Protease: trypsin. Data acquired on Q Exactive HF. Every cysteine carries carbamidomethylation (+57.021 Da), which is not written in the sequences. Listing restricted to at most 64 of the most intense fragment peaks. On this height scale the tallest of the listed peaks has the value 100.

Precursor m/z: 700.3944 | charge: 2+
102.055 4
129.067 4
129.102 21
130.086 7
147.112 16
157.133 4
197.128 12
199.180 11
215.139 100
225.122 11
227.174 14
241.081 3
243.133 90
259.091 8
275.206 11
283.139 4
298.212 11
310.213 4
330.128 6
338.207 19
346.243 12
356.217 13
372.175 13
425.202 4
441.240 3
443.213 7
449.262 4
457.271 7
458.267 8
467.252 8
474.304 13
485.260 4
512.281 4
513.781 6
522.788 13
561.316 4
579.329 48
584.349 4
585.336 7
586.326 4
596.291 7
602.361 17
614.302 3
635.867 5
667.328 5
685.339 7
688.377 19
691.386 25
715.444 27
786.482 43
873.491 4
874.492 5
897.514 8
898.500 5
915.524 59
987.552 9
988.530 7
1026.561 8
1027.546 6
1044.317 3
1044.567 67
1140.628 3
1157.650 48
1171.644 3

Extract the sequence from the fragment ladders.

Charge 2+ and m/z 700.3944 put the neutral mass of the precursor at 1398.774 Da.

y ladder, read from the C-terminal end, beginning with water plus a proton (19.018):
y1 147.112: +128.094 = K
y2 275.206: +128.094 = K
y3 346.243: +71.037 = A
y4 474.304: +128.061 = Q
y5 602.361: +128.057 = Q
y6 715.444: +113.083 = L/I
y7 786.482: +71.038 = A
y8 915.524: +129.042 = E
y9 1044.567: +129.043 = E
y10 1157.650: +113.083 = L/I
From: last y ion; to: whole peptide (MH+); difference: 242.13 = possibly E + L/I, or K + N

Stepping through the b ions from the N-terminus, beginning from a proton (1.007):
b2 243.133: +242.126 = possibly E + L/I, or K + N
b3 356.217: +113.084 = L/I
b4 485.260: +129.043 = E
b5 614.302: +129.042 = E
b6 685.339: +71.037 = A

Together the steps give {242.126}LEEALQQAKK, with each open stretch written as its mass. Mass does not tell L from I, so L stands for either.

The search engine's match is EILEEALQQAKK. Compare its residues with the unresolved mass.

242.126 = EI (calculated 242.127)
The whole peptide comes to 1398.772 Da, against 1398.774 measured.

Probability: 99%
Fragment annotation:
147.112 y1
275.206 y2
346.243 y3
474.304 y4
602.361 y5
715.444 y6
786.482 y7
915.524 y8
458.267 y8^2
1044.567 y9
522.788 y9^2
1157.650 y10
579.329 y10^2
635.867 y11^2
243.133 b2
356.217 b3
485.260 b4
614.302 b5
685.339 b6
129.102 y1-18
130.086 y1-17
457.271 y4-17
585.336 y5-17
897.514 y8-18
898.500 y8-17
449.262 y8-18^2
1026.561 y9-18
1027.546 y9-17
513.781 y9-18^2
1140.628 y10-17
225.122 b2-18
338.207 b3-18
467.252 b4-18
596.291 b5-18
667.328 b6-18
102.055 a1
215.139 a2
691.386 p-18^2
199.180 internal IL-28
227.174 internal IL
241.081 internal EE-18
259.091 internal EE
330.128 internal EEA
372.175 internal LEE
443.213 internal LEEA